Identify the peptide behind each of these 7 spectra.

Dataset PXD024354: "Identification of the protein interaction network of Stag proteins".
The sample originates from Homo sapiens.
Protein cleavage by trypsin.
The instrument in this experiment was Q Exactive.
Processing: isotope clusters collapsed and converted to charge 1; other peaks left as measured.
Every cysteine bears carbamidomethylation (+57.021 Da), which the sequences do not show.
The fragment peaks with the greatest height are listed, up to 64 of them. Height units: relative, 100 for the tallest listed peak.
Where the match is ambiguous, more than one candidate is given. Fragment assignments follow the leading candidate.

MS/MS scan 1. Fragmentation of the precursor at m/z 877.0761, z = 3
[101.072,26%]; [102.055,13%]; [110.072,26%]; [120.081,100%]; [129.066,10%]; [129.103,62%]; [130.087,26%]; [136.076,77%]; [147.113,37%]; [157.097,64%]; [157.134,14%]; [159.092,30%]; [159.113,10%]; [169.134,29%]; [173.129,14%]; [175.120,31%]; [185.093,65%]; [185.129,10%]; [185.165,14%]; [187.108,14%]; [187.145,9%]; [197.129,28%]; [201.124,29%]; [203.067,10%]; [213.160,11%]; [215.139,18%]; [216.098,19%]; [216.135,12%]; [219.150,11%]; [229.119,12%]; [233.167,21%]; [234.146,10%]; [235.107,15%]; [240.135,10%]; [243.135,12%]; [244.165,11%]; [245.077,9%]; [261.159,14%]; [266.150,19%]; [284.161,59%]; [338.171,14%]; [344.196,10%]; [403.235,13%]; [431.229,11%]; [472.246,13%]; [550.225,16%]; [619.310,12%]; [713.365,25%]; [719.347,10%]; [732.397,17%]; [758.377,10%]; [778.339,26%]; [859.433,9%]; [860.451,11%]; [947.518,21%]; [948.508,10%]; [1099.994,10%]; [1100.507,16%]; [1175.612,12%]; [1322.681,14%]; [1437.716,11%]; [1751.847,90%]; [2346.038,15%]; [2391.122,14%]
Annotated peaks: imm(F) = 120.08, b(2) = 185.09, a(2) = 157.10, y(1)-H2O = 129.10, b(3) = 284.16, y(1) = 147.11, y(1)-NH3 = 130.09, imm(Q) = 101.07, y(8) = 947.52, b(3)-H2O = 266.15, y(6) = 732.40, y(20) = 2346.04, y(11) = 1322.68, y(4)-H2O = 472.25, imm(E) = 102.06, a(4) = 403.24, y(5) = 619.31, y(10) = 1175.61, y(2)-H2O = 216.14, b(4) = 431.23, y(12) = 1437.72, y(3)-H2O = 344.20, y(2) = 234.15, y(19) 2+ = 1099.99
Top candidate: SPVFSDEDSDLDFDISKLEQQSK - 0.99

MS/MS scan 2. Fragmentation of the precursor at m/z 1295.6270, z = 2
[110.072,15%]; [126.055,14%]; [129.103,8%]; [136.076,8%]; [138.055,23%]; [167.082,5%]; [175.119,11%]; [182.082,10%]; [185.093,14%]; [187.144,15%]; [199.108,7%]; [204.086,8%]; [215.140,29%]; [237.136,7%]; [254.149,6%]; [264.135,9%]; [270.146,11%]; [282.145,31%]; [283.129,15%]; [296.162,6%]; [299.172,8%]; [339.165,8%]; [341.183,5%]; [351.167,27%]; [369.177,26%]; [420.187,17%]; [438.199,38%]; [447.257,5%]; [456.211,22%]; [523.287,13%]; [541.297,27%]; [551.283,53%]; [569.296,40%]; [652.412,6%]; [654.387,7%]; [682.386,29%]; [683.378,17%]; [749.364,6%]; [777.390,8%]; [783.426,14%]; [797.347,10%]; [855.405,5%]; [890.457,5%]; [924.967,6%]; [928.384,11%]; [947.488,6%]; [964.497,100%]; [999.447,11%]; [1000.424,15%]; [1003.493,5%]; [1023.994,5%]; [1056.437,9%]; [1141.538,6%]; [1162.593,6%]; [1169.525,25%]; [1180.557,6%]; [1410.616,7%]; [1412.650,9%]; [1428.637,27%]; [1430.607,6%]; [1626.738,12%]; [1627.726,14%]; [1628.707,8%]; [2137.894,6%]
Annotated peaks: y(9) = 964.50, internal PPS = 282.15, b(15) = 1428.64, b(12) = 1169.53, y(2) = 283.13, imm(H) = 110.07, b(17) = 1626.74, b(9) = 928.38, b(8) = 797.35, y(1) = 182.08, b(11) = 1056.44, imm(Y) = 136.08, b(15)-H2O = 1410.62, a(12) = 1141.54, y(11) = 1162.59
Top candidate: SNSSGNLHMAGLTASPTPPSSSIITY - 0.90

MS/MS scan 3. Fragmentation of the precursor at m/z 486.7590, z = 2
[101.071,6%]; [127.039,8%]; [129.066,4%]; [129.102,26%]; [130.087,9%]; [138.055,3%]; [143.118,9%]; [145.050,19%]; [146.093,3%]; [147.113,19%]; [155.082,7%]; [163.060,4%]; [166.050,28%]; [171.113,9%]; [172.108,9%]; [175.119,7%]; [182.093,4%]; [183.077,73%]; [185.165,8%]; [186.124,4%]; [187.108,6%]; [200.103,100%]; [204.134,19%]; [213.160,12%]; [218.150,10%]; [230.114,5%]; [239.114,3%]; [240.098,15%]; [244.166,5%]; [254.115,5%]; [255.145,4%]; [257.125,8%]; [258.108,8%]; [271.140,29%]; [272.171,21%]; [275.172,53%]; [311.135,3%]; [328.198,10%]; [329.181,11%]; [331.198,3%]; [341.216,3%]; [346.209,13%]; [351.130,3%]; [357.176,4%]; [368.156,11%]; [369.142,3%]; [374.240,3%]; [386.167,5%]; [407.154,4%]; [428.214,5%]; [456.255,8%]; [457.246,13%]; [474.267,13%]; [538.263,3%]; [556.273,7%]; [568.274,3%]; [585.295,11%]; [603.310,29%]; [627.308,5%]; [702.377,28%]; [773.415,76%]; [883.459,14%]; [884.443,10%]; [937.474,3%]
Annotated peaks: b(2) = 200.10, y(7) = 773.42, b(2)-NH3 = 183.08, y(5) = 603.31, b(3) = 271.14, y(6) = 702.38, y(1)-H2O = 129.10, y(1) = 147.11, internal EQ-H2O = 240.10, y(8)-H2O = 883.46, y(4)-NH3 = 457.25, y(3) = 346.21, y(4) = 474.27, internal EQQ-H2O = 368.16, y(3)-NH3 = 329.18, y(5)-H2O = 585.30, y(2) = 218.15, y(3)-H2O = 328.20, y(8)-NH3 = 884.44, internal AV = 171.11, internal AV-CO = 143.12, y(1)-NH3 = 130.09, a(2) = 172.11, internal QQ = 257.13, internal EQ = 258.11, y(4)-H2O = 456.26, imm(Q) = 101.07, b(3)-NH3 = 254.12, internal QAVE = 428.21, b(6) = 627.31, internal EQQ = 386.17, internal EQ-CO = 230.11, b(2)-H2O = 182.09, internal VEQ = 357.18
Top candidate: AQAVEQQAK - 0.99

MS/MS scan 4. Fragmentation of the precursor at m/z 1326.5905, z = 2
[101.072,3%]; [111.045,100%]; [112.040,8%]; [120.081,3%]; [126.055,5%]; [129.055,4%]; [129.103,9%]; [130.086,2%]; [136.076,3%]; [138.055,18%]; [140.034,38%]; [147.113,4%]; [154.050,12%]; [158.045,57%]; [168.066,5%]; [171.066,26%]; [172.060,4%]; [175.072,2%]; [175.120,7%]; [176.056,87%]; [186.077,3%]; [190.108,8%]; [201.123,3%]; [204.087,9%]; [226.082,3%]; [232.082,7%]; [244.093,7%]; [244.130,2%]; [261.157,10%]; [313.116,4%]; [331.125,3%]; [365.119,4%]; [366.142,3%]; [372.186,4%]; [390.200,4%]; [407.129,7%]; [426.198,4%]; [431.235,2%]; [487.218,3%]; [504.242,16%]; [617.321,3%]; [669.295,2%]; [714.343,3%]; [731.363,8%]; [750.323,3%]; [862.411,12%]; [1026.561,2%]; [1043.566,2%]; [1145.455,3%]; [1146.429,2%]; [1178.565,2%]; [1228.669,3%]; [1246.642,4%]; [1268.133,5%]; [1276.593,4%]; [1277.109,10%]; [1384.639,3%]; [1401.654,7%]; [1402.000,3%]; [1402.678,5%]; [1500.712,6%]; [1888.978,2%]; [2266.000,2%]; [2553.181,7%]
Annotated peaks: y(4) = 504.24, y(7) = 862.41, y(2) = 261.16, y(1)-H2O = 129.10, y(6) = 731.36, b(3)-H2O = 244.09, y(3)-H2O = 372.19, y(1) = 147.11, y(3) = 390.20, y(4)-NH3 = 487.22, y(6)-NH3 = 714.34, y(5) = 617.32, b(4)-H2O = 331.13, y(12)-NH3 = 1384.64, y(1)-NH3 = 130.09, b(2) = 175.07, y(2)-NH3 = 244.13
Top candidate: SSSSLGNATSDEDPNTNIMNINENK - 0.90

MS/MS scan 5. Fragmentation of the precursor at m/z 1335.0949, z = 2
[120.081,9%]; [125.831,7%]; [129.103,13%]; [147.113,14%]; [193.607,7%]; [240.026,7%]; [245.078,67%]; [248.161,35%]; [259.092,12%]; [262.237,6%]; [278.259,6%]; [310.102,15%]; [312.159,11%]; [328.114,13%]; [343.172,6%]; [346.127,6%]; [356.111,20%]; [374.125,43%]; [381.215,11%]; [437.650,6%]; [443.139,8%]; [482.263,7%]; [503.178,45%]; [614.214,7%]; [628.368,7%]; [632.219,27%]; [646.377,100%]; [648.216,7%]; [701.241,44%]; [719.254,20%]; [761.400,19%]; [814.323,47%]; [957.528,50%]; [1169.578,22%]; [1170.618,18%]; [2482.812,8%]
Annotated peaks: y(6) = 646.38, internal DE = 245.08, y(9) = 957.53, b(7)-H2O = 814.32, b(4) = 503.18, b(6)-H2O = 701.24, y(2) = 248.16, b(5) = 632.22, b(6) = 719.25, y(7) = 761.40, y(1) = 147.11, y(1)-H2O = 129.10, internal EES-H2O = 328.11, internal EE = 259.09, internal DPV = 312.16, imm(F) = 120.08, y(6)-H2O = 628.37, b(5)-H2O = 614.21, internal EES = 346.13
Top candidate: (pyro)-QFDEESLESFSSMPDPVDPTTVTK - 0.90

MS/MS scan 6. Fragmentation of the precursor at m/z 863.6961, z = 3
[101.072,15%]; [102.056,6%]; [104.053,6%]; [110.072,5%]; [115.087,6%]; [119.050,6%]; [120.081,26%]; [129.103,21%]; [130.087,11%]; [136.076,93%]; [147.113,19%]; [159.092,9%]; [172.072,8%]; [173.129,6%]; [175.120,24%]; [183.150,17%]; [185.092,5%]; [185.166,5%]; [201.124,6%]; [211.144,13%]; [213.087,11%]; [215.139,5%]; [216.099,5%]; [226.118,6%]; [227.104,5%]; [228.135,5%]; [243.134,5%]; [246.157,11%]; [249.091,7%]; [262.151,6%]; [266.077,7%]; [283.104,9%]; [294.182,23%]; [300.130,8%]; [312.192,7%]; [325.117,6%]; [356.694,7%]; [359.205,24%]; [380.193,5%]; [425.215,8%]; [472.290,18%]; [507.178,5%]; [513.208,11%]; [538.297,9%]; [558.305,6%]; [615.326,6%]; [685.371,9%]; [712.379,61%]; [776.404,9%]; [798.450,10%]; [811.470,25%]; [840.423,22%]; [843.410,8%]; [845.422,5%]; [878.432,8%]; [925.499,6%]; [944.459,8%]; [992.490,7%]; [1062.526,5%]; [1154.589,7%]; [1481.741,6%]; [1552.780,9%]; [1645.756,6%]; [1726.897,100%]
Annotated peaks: imm(Y) = 136.08, y(6) = 712.38, imm(F) = 120.08, internal PLT-H2O = 294.18, y(1)-H2O = 129.10, y(1) = 147.11, imm(Q) = 101.07, y(1)-NH3 = 130.09, imm(W) = 159.09, y(8) = 944.46, y(7) = 843.41, y(10) = 1154.59, internal PLT = 312.19, b(2) = 249.09, y(6) 2+ = 356.69, y(5) = 615.33, y(4) = 558.31, imm(E) = 102.06, imm(M) = 104.05, b(2)-CH4SO = 185.09, internal PGPQ = 380.19, b(4) = 507.18
Top candidate: M(ox)TEEFDEDSGDYPLTMPGPQWK - 0.90

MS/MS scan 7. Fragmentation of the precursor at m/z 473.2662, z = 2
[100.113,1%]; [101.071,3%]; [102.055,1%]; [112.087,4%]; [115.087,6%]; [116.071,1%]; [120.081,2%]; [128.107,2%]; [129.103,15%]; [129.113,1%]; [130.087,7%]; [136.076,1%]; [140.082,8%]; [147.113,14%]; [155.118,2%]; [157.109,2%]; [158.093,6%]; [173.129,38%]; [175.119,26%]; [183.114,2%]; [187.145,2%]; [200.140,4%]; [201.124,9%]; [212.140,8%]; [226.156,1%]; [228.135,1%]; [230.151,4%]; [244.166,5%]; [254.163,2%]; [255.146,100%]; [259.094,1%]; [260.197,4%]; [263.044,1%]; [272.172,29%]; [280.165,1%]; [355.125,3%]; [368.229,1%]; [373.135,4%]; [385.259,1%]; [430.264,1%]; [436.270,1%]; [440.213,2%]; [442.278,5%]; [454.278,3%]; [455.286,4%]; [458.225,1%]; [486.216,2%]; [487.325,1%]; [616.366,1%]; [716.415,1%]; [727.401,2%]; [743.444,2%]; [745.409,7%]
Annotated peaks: a(2) = 173.13, y(1)-H2O = 129.10, y(1) = 147.11, b(2) = 201.12, y(6) = 745.41, y(1)-NH3 = 130.09, y(4) 2+ = 244.17, y(2) = 260.20, internal EEN = 373.14, internal EEN-H2O = 355.13, internal EENI = 486.22, b(2)-H2O = 183.11, y(6)-H2O = 727.40, imm(E) = 102.06, y(5) = 616.37, y(4) = 487.33
Top candidate: TVEENILK - 0.99